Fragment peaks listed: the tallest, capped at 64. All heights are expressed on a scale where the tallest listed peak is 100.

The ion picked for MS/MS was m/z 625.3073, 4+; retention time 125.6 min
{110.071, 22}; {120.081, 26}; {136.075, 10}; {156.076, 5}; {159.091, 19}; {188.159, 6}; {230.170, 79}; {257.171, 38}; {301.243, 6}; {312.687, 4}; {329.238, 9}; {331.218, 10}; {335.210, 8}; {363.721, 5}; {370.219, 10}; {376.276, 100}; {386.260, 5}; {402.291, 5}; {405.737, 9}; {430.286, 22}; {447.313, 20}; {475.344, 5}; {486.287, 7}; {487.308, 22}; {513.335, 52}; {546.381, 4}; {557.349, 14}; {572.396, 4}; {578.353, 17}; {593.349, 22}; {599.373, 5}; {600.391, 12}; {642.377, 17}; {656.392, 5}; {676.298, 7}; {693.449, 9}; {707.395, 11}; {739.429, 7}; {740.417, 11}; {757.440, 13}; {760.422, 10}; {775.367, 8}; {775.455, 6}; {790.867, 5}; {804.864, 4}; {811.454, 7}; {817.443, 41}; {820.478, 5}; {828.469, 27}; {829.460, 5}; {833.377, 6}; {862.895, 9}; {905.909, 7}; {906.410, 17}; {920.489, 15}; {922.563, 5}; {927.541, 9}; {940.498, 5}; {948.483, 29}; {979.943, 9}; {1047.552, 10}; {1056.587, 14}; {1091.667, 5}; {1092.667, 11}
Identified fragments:
376.276 → y1
513.335 → y2
257.171 → y2 2+
331.218 → b1
430.286 → b2
593.349 → b3
740.417 → b4
811.454 → b5
940.498 → b6
817.443 → y5-NH3
402.291 → a2
110.071 → imm. H
120.081 → imm. F
136.075 → imm. Y
230.170 → cleaved tag
Possible peptides:
#1 [+229.1629]-TVYFAEEVQC[+57.0215]EGSSFHK[+229.1629] with a sodium ion in place of a proton (+21.982 Da) (unlocalised) - good, 90%
Observed mass: 2497.200 Da

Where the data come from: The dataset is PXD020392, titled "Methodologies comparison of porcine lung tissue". The origin of the sample is Sus scrofa domesticus. Experimental condition: material: lung tissue; tmt mix: control and hydrogen sulfide inhalation lung samples; fraction: fraction 4. Cleavage enzyme: trypsin. Spectra were acquired by HCD fragmentation; the instrument was Orbitrap Fusion Lumos.